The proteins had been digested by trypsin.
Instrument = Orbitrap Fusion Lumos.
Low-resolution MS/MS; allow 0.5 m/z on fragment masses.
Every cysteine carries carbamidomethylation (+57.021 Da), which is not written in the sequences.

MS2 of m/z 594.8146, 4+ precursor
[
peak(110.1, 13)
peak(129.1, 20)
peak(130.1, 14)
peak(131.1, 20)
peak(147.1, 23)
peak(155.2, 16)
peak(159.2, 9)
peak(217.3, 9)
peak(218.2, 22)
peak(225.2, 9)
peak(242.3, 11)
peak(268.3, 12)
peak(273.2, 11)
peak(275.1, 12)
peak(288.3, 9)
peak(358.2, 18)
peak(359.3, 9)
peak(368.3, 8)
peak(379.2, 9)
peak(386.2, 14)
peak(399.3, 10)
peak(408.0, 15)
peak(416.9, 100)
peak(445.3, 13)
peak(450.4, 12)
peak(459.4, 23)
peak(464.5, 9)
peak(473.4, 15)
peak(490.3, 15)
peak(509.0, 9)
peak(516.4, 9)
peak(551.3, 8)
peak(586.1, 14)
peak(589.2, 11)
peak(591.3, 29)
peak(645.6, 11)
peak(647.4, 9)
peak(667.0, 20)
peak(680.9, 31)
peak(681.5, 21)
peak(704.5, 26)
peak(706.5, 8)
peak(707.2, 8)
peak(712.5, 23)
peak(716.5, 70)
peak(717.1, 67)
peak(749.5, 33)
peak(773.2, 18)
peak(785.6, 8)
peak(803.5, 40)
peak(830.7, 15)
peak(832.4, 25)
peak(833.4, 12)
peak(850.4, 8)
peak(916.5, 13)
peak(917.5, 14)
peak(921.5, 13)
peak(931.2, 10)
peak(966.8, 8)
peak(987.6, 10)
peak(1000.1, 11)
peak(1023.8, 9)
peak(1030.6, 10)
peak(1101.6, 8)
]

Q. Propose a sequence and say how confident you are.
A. IQHHSNDIAALRPYLSDNLAK
Match confidence: very strong

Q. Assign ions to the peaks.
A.
147.1 → y1
218.2 → y2
445.3 → y4
647.4 → y6
589.2 → y10^2+
645.6 → y11^2+
680.9 → y12^2+
716.5 → y13^2+
773.2 → y14^2+
830.7 → y15^2+
931.2 → y17^2+
667.0 → y18^3+
242.3 → b2
379.2 → b3
516.4 → b4
832.4 → b7
416.9 → b7^2+
473.4 → b8^2+
509.0 → b9^2+
966.8 → b17^2+
1023.8 → b18^2+
129.1 → y1-18
225.2 → b2-17
110.1 → immonium H
833.4 → b7 M+1

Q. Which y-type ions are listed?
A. y1, y2, y4, y6, y10, y11, y12, y13, y14, y15, y17 and y18.

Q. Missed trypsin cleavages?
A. None present.

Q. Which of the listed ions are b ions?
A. b2, b3, b4, b7, b8, b9, b17 and b18.